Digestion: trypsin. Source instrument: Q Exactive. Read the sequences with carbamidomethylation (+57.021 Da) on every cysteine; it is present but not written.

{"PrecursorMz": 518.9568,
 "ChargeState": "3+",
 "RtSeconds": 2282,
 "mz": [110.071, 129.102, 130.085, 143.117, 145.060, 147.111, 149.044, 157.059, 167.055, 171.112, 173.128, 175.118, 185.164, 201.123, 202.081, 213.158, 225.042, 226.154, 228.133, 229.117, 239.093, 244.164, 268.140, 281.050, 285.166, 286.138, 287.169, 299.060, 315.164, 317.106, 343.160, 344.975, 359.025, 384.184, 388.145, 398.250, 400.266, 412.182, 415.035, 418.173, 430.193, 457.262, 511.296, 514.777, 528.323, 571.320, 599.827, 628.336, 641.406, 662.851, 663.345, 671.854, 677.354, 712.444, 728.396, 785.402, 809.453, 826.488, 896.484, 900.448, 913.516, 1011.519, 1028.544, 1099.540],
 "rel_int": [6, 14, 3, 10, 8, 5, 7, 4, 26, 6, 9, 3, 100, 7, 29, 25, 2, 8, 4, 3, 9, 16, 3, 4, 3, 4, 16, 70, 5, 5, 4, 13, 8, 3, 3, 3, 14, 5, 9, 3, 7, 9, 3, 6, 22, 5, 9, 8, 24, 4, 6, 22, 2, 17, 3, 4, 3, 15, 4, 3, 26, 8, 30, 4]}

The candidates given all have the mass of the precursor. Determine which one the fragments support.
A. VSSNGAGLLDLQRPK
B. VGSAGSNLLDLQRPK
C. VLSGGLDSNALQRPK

Candidate C: VLSGGLDSNALQRPK.

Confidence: almost certain, 99%
Fragment matches: 147.111 is y1+, 244.164 is y2+, 400.266 is y3+, 528.323 is y4+, 641.406 is y5+, 712.444 is y6+, 826.488 is y7+, 913.516 is y8+, 457.262 is y8++, 1028.544 is y9+, 514.777 is y9++, 571.320 is y10++, 599.827 is y11++, 628.336 is y12++, 671.854 is y13++, 728.396 is y14++, 213.158 is b2+, 129.102 is y1-H2O+, 130.085 is y1-NH3+, 226.154 is y2-H2O+, 511.296 is y4-NH3+, 809.453 is y7-NH3+, 896.484 is y8-NH3+, 1011.519 is y9-NH3+, 662.851 is y13-H2O++, 663.345 is y13-NH3++, 185.164 is a2+, 143.117 is GL-CO internal, 145.060 is SG internal, 171.112 is GL internal, 173.128 is LS-CO internal, 201.123 is LS internal, 202.081 is SN internal, 228.133 is GGL internal, 229.117 is LD internal, 285.166 is QR internal, 286.138 is GLD internal, 315.164 is LSGG internal, 317.106 is DSN internal, 343.160 is GGLD internal, 388.145 is DSNA internal, 398.250 is LQR internal, 430.193 is LDSN internal